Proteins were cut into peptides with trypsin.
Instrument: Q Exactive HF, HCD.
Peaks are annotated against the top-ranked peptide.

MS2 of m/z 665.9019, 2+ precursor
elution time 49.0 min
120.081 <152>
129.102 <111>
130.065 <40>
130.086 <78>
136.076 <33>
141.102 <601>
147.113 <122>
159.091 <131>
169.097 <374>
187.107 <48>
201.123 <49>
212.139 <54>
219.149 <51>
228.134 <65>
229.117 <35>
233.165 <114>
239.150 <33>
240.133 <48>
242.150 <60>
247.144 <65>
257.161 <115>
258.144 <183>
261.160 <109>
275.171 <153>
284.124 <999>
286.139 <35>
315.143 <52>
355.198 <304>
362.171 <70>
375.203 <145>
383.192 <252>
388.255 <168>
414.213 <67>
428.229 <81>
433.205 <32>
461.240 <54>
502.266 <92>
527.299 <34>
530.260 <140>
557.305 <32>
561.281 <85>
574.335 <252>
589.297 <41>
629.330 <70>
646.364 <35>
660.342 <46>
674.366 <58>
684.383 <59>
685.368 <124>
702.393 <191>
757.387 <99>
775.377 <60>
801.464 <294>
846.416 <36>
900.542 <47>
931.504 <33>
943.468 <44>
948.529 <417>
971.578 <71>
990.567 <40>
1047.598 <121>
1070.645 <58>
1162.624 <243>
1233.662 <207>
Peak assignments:
ion	m/z
y1	147.113
y7	801.464
y8	900.542
y9	971.578
y10	1070.645
b2	261.160
y1-18	129.102
y1-17	130.086
y2-17	201.123
a2	233.165
immonium F	120.081
Proposed peptide: IFVAVIEDLLAK
Confidence: fairly high
Next best: none close
Modified residues: none
Calculated monoisotopic mass: 1329.7908 Da
Mass error: -1.2 ppm
Matched intensity: 15%
Backbone bonds with an ion: 5 of 11
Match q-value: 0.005
Measured neutral mass: 1329.789 Da
Order not shown by the fragments: I1-F2, I6-A11